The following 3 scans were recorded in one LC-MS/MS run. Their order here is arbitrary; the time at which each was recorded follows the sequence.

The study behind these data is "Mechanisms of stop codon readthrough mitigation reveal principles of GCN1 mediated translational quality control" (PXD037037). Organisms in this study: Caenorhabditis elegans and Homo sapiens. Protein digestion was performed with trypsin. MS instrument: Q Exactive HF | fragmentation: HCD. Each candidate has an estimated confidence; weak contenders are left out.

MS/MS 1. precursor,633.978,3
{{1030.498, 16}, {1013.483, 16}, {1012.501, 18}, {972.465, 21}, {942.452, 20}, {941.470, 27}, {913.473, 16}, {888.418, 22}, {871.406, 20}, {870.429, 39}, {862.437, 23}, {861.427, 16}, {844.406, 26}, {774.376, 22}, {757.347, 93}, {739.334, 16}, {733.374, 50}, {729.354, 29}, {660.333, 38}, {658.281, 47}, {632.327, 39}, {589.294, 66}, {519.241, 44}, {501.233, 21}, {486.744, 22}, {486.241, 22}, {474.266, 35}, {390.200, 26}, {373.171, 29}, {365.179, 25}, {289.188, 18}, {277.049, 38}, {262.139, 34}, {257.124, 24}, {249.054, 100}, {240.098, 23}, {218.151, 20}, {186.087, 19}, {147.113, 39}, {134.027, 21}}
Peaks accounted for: 147.113 -> y(1) +K, 218.151 -> y(2) +A, 289.188 -> y(3) +A, 474.266 -> y(5) +GQ, 589.294 -> y(6) +N[Deamidated], 660.333 -> y(7) +A, 774.376 -> y(8) +N, 888.418 -> y(9) +N, 1030.498 -> y(11) +AA, 658.281 -> b(5), 757.347 -> b(6) +V, 870.429 -> b(7) +L, 941.470 -> b(8) +A, 1012.501 -> b(9) +A, 739.334 -> b(6)-H2O, 729.354 -> a(6), 913.473 -> a(8), 186.087 -> internal-AN, 257.124 -> internal-AAN
Proposed sequence: EERDQVLAANNAN[Deamidated]GQAAK
Certainty: 98%
tR = 35.4 min

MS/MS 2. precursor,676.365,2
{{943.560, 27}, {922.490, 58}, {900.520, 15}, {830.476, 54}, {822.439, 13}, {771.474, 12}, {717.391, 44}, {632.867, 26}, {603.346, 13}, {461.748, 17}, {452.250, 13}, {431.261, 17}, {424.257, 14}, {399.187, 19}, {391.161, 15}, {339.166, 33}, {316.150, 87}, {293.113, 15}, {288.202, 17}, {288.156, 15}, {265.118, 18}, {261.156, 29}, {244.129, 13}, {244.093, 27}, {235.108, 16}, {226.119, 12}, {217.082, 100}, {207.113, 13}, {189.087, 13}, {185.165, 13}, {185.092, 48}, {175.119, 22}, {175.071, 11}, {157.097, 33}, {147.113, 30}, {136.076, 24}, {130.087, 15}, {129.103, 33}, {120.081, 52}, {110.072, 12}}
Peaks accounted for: 175.119 -> y(1) +R, 288.202 -> y(2) +L, 603.346 -> y(5) +SVE, 717.391 -> y(6) +N, 830.476 -> y(7) +I, 943.560 -> y(8) +L, 175.071 -> b(2) +SS, 244.093 -> b(3)-H2O, 391.161 -> b(4)-H2O, 316.150 -> internal-SVE, 120.081 -> imm. F
Proposed sequence: SSSFLINSVELR
Certainty: 99%
tR = 127.3 min

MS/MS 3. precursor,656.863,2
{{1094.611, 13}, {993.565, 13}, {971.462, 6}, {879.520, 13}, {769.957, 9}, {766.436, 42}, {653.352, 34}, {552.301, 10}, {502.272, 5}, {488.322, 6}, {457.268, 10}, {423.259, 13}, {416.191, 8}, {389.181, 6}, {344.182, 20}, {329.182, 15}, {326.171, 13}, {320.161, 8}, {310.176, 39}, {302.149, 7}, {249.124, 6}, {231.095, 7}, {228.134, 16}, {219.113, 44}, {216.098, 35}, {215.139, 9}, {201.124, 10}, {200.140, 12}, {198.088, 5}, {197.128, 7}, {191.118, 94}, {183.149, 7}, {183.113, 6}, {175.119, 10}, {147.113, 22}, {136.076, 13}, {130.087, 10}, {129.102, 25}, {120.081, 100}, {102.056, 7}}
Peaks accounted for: 147.113 -> y(1) +K, 310.176 -> y(2) +Y, 423.259 -> y(3) +I, 552.301 -> y(4) +E, 653.352 -> y(5) +T, 766.436 -> y(6) +L, 879.520 -> y(7) +I, 993.565 -> y(8) +N, 1094.611 -> y(9) +T, 219.113 -> b(2) +AF, 320.161 -> b(3) +T, 129.102 -> y(1)-H2O, 130.087 -> y(1)-NH3, 302.149 -> b(3)-H2O, 416.191 -> b(4)-H2O, 191.118 -> a(2), 197.128 -> internal-LT-H2O, 198.088 -> internal-TN-H2O, 200.140 -> internal-NI-CO, 215.139 -> internal-LT, 216.098 -> internal-TN, 228.134 -> internal-NI, 249.124 -> internal-FT, 326.171 -> internal-LTE-H2O, 329.182 -> internal-TNI, 344.182 -> internal-LTE, 457.268 -> internal-ILTE, 102.056 -> imm. E, 120.081 -> imm. F, 136.076 -> imm. Y
Proposed sequence: AFTNILTEIYK
Certainty: 99%
tR = 141.7 min